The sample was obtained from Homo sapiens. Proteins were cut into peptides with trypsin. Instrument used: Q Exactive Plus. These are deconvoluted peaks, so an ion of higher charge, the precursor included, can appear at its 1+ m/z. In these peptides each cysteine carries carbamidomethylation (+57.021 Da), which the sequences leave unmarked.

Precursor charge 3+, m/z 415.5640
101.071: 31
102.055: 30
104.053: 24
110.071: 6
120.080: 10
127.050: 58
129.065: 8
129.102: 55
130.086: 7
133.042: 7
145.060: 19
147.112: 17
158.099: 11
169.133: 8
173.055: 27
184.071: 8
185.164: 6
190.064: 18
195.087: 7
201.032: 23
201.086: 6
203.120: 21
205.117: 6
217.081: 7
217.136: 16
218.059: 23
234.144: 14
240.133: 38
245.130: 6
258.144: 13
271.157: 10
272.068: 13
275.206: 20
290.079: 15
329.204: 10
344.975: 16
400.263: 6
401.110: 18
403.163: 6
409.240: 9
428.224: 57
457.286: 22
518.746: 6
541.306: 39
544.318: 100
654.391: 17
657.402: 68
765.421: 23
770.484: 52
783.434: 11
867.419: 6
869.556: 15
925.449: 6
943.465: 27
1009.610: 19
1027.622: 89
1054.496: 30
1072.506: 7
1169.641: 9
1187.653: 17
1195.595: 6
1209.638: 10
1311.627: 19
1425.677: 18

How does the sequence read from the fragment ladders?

Precursor: m/z 415.5640; charge: 3+; neutral mass: 1243.670 Da.

y-ion ladder, read starting at the C-terminus, from H2O plus a proton (19.018):
y1 147.112: +128.094 = K
y3 400.263: +253.151 = perhaps P + R (order unknown)
y4 457.286: +57.023 = G
y5 544.318: +87.032 = S
y6 657.402: +113.084 = L/I
y7 770.484: +113.082 = L/I
y8 869.556: +99.072 = V
y10 1027.622: +158.066 = perhaps A + S, or G + T (order unknown)
y11 1187.653: +160.031 = C(+57.02)
The whole peptide (MH+) lies 57.02 above the last y ion, matching G

Sequence with mass gaps: GC[158.066]VLLSG[253.151]K. Mass does not tell L from I, so L stands for either.

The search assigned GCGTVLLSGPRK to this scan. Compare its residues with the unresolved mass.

158.066: GT, 158.069 by calculation
253.151: PR, 253.154 by calculation
Whole peptide: calculated 1243.671 Da, measured 1243.670.

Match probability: 0.99
Peak labels:
  129.102 y1-H2O
  130.086 y1-NH3
  133.042 C(cam) immonium
  147.112 y1
  190.064 a2
  218.059 b2
  240.133 int. GTV-H2O
  258.144 int. GTV
  329.204 y6^2
  400.263 y3
  457.286 y4
  544.318 y5
  657.402 y6
  770.484 y7
  869.556 y8
  1009.610 y10-H2O
  1027.622 y10
  1169.641 y11-H2O
  1187.653 y11